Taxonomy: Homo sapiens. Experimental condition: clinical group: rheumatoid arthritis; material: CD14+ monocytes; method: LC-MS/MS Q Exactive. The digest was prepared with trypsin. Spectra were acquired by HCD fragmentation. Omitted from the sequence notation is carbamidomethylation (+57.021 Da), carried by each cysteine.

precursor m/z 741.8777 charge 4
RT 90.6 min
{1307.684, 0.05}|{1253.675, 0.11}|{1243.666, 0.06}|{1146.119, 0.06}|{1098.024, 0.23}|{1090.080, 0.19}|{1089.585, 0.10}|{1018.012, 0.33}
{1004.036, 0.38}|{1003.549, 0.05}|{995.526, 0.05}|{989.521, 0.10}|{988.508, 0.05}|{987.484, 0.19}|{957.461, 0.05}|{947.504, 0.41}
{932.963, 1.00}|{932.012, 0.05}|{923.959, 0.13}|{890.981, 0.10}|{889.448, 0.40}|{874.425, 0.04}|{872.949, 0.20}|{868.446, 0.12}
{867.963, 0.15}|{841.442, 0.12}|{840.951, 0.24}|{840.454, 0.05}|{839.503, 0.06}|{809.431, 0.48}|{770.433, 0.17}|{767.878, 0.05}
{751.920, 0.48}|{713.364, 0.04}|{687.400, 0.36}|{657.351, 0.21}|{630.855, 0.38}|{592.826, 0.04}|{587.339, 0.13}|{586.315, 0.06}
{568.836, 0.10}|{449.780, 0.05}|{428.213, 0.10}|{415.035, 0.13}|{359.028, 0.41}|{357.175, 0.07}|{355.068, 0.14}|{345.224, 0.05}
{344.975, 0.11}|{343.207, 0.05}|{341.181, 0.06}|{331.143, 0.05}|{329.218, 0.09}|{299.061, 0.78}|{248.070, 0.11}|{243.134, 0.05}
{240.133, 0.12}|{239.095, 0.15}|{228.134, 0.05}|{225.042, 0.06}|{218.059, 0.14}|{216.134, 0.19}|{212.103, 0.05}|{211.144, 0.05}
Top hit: TKDLQAICGISCDELSSMVLELRGLR
Confidence: 99%
PTMs: only the fixed ones
Chemical formula: C123H214N36O42S3
Calculated monoisotopic mass: 2963.4878 Da
Mass error: -2.1 ppm
Explained intensity: 50%
Cleavages seen: 13 of 25
Protein: Thrombospondin-1 (THBS1, P07996)
Order not fixed by the main ion series: T1-Q5, S17-R23, G24-R26
Annotation: 345.22 (y3) | 587.34 (y10²⁺) | 630.86 (y11²⁺) | 687.40 (y12²⁺) | 751.92 (y13²⁺) | 809.43 (y14²⁺) | 889.45 (y15²⁺) | 932.96 (y16²⁺) | 989.52 (y17²⁺) | 1018.01 (y18²⁺) | 1098.02 (y19²⁺) | 586.32 (b5) | 657.35 (b6) | 770.43 (b7) | 987.48 (b9) | 839.50 (y7-NH3) | 1243.67 (y11-NH3) | 923.96 (y16-H2O²⁺) | 218.06 (CG internal) | 243.13 (EL internal) | 248.07 (SC internal) | 331.14 (ICG internal) | 357.18 (DLQ internal) | 428.21 (DLQA internal)